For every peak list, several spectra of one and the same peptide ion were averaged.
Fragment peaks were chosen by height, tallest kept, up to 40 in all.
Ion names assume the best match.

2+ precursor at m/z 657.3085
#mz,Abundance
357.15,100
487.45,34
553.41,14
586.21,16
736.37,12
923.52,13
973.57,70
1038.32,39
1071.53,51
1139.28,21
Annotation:
357.15 → b3 +NEI
1038.32 → b10
1139.28 → b11 +T
Interpretation: NEISGS[+79.9663]LSGLTR
Confidence in the match: unlikely
Also possible: NEISGSLS[+79.9663]GLTR (unlikely); NEIS[+79.9663]GSLSGLTR (unlikely); NEISGSLSGLT[+79.9663]R (unlikely)
Positional isomers that this scan does not fully resolve.

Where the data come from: The sample is from Plasmodium falciparum. Fragmentation type: CID. Expect fragment mass errors of up to 0.5 m/z.